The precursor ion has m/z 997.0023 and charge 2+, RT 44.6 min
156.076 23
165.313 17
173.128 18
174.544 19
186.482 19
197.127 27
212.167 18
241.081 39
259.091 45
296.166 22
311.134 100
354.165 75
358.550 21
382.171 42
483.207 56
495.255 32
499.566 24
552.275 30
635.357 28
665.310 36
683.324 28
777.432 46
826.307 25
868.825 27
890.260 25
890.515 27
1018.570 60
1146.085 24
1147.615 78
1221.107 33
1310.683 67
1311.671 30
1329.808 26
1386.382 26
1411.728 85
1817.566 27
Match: (pyro)-QLEEVTYEQIAAAFNRK
Confidence: firm
Mods: cyclisation to pyroglutamate on the N-terminus
Elemental formula: C89H137N23O29
Precursor error: -2.6 ppm
Explained intensity: 53%
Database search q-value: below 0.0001
Protein: Cytoplasmic peptidoglycan synthetase domain protein (Fjoh_0414, A5FMW6)
Organism: Flavobacterium johnsoniae
Observed mass: 1991.990 Da
Order not fixed by the main ion series: Q1-E3, A13-K17
Fragment ions: {"197.127": "a2", "241.081": "int EE-H2O", "259.091": "int EE", "354.165": "b3", "483.207": "b4", "635.357": "y5", "665.310": "b6-H2O", "683.324": "b6", "777.432": "y7", "890.515": "y8", "1018.570": "y9", "1147.615": "y10", "1310.683": "y11", "1411.728": "y12"}

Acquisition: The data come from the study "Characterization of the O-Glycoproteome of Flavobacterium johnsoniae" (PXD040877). The sample was prepared from Flavobacterium johnsoniae UW101. Conditions of this sample: strain: UW101; material: soluble fraction; extract: SDS-PAGE gel bands, trypsin digest. The protease used was trypsin. These spectra were measured on Orbitrap Fusion Lumos.